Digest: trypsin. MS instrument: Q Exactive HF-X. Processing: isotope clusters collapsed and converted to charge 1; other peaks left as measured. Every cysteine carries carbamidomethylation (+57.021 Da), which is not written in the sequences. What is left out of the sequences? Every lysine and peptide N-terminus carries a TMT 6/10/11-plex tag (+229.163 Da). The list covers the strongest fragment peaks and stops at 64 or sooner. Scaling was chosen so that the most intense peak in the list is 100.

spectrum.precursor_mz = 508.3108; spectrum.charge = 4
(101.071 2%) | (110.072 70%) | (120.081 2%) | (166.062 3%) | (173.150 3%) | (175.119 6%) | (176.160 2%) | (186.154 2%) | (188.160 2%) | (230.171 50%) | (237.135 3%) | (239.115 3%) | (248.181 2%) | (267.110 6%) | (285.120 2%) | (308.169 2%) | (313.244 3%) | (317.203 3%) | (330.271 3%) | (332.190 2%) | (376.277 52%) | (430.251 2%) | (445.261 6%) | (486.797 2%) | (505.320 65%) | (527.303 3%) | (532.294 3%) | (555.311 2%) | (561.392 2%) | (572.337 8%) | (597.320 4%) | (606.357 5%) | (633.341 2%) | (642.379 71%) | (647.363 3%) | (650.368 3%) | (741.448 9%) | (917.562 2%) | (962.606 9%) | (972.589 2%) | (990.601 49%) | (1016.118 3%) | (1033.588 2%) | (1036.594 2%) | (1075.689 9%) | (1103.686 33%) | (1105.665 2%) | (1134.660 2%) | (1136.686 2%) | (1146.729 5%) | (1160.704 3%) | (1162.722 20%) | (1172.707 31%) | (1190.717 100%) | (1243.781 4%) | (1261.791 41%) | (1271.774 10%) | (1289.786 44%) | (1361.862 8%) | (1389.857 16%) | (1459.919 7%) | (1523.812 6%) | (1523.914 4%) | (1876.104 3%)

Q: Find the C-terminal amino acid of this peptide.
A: K (lysine).

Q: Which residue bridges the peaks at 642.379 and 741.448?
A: The distance between the peaks is 99.069, which fits the residue mass of valine (V), 99.068.

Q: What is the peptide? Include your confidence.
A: {"SQSTKLSVVHEK": "almost certain, 99%"}

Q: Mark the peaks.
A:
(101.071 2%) imm Q | (110.072 70%) imm H | (120.081 2%) none | (166.062 3%) none | (173.150 3%) none | (175.119 6%) none | (176.160 2%) none | (186.154 2%) none | (188.160 2%) none | (230.171 50%) tag ion | (237.135 3%) int. VH | (239.115 3%) int. HE-CO | (248.181 2%) none | (267.110 6%) int. HE | (285.120 2%) none | (308.169 2%) none | (313.244 3%) none | (317.203 3%) b1 | (330.271 3%) none | (332.190 2%) none | (376.277 52%) y1 | (430.251 2%) none | (445.261 6%) b2 | (486.797 2%) b5-H2O 2+ | (505.320 65%) y2 | (527.303 3%) none | (532.294 3%) b3 | (555.311 2%) none | (561.392 2%) none | (572.337 8%) none | (597.320 4%) none | (606.357 5%) none | (633.341 2%) b4 | (642.379 71%) y3 | (647.363 3%) none | (650.368 3%) none | (741.448 9%) y4 | (917.562 2%) none | (962.606 9%) a5 | (972.589 2%) b5-H2O | (990.601 49%) b5 | (1016.118 3%) none | (1033.588 2%) none | (1036.594 2%) none | (1075.689 9%) a6 | (1103.686 33%) b6 | (1105.665 2%) none | (1134.660 2%) none | (1136.686 2%) none | (1146.729 5%) none | (1160.704 3%) none | (1162.722 20%) a7 | (1172.707 31%) b7-H2O | (1190.717 100%) b7 | (1243.781 4%) none | (1261.791 41%) a8 | (1271.774 10%) b8-H2O | (1289.786 44%) b8 | (1361.862 8%) none | (1389.857 16%) none | (1459.919 7%) none | (1523.812 6%) none | (1523.914 4%) none | (1876.104 3%) none

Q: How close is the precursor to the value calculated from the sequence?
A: The m/z should be 508.3108 in theory, so the error is 0.0 ppm.

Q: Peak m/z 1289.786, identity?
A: m/z 1289.786 is b8: the first 8 residues (SQSTKLSV), charge 1+.

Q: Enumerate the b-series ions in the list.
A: b1, b2, b3, b4, b5, b6, b7 and b8.